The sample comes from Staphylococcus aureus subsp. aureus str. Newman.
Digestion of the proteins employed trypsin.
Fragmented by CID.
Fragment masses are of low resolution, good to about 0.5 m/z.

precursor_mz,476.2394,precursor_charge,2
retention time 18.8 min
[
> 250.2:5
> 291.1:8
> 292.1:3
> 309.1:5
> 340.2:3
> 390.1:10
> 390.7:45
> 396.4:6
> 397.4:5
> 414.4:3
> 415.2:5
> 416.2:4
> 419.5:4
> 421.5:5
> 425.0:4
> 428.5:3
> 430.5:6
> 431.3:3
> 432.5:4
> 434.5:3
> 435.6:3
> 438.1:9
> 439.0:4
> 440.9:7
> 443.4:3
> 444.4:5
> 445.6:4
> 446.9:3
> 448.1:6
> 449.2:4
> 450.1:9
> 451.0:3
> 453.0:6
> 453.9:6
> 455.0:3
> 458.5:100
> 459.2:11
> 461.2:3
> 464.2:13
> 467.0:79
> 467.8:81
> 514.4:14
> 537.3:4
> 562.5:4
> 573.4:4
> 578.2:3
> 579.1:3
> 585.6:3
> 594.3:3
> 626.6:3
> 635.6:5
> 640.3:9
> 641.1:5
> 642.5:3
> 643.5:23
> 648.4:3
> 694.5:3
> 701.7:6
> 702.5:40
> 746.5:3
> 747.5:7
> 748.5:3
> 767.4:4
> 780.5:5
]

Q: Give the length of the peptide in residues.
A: Its length is 8 residues.

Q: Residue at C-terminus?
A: Arginine (R)

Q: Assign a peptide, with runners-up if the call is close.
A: GNHEVMVR(+10.01) (99%)

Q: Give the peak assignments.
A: 291.1 (b3-18), 309.1 (b3), 390.7 (y6(2+)), 415.2 (y3), 438.1 (b4), 439.0 (b4 M+1), 467.0 (precursor-18(2+)), 514.4 (y4), 537.3 (b5), 640.3 (a6), 643.5 (y5), 767.4 (b7)